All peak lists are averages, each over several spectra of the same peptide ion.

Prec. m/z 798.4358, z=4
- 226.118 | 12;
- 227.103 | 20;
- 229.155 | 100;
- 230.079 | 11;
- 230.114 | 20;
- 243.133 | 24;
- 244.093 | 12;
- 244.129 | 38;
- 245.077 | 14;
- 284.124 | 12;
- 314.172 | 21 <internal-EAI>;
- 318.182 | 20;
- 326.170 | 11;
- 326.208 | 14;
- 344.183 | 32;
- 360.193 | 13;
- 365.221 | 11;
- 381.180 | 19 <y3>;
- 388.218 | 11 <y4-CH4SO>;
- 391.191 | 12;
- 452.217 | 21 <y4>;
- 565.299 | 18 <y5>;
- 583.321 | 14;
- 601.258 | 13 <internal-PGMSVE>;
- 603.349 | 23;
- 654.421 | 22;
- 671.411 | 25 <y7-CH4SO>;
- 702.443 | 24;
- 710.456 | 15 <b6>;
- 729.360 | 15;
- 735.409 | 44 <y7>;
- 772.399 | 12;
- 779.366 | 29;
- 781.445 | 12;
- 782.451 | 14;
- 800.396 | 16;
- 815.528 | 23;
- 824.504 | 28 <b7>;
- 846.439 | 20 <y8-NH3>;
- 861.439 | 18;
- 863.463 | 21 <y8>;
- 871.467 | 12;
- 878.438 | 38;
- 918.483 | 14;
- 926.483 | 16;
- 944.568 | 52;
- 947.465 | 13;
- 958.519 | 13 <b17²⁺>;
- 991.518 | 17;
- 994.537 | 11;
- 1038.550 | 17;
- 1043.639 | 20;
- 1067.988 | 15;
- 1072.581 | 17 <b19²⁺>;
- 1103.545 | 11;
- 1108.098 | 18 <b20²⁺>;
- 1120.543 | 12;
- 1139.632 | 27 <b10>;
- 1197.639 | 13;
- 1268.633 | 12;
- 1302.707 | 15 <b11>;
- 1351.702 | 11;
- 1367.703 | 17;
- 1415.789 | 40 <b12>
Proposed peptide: RVLLLDNLSDYIKPGMSVEAIQGIIASM(ox)K (0.90)
PTMs: oxidation on M28
Elemental formula: C141H240N36O43S2
Bond coverage: 13 of 28
Source protein: Pole-localizer protein TmaR (tmaR, P0A8M6)
Protein positions: 41-69
Protein's organism: Escherichia coli
Order not fixed by the main ion series: R1-D6, L8-D10, K13-S17, V18-E19, G23-I24, S27-K29

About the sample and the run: The sample was obtained from Escherichia coli. Ions fragmented via HCD.